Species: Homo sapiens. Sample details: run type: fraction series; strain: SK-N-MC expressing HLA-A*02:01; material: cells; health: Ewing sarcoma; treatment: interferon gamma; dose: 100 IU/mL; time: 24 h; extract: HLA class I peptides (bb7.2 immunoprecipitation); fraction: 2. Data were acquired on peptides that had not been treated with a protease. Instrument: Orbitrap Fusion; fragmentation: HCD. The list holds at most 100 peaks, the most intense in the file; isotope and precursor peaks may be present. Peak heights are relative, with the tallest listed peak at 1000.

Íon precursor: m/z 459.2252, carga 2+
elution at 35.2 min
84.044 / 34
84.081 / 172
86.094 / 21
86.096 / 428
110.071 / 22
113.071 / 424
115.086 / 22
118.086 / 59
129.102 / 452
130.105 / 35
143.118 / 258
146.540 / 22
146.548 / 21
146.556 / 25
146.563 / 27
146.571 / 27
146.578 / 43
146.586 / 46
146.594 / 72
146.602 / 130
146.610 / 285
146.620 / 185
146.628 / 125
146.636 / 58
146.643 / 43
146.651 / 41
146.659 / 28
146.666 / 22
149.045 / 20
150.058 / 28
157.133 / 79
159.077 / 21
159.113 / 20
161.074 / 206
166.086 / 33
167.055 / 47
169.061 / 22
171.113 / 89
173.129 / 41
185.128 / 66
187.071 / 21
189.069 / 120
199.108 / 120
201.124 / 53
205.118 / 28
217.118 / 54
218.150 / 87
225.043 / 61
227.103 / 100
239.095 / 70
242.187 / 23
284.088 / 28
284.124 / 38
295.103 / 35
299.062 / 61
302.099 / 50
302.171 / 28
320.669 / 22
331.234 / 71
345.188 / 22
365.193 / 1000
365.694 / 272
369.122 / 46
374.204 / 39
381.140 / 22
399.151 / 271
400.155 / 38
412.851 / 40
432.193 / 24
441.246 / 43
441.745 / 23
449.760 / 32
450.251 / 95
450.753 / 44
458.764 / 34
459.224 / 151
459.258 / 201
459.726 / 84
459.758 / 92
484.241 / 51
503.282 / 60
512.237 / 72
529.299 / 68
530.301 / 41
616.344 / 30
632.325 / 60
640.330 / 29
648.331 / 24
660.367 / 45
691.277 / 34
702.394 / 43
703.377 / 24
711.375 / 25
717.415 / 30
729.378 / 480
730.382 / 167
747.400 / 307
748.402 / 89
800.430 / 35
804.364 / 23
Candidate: GMPEGDIKA, probability 0.99
Mods: none
Calculated mass: 916.4324 Da
Precursor mass error: +3.7 ppm
Explained intensity: 44%
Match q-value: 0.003
Protein match: Steroid hormone receptor ERR2 (ESRRB, O95718)
Protein's organism: Homo sapiens
Observed mass: 916.436 Da
Order not shown by the fragments: G1-M2, G5-D6, K8-A9
Marked peaks: 218.15 y2, 331.23 y3, 503.28 y5, 632.33 y6, 729.38 y7, 365.19 y7++, 189.07 b2, 201.12 y2-NH3, 711.38 y7-H2O, 161.07 a2, 459.22 precursor++, 284.09 internal-EGD-H2O, 284.12 internal-PEG, 302.10 internal-EGD, 399.15 internal-PEGD, 512.24 internal-PEGDI, 640.33 internal-PEGDIK, 84.04 immonium E-H2O, 84.08 immonium K-NH3, 86.10 immonium L/I, 365.69 y7++ iso1, 400.16 internal-PEGD iso1, 459.73 precursor++ iso1, 730.38 y7 iso1
Looks chimeric with: GLSTRTPSV (2+), giving 118.09 y1, 171.11 b2, 205.12 y2, 302.17 y3, 616.34 b6, 660.37 y6, 747.40 y7, 800.43 b8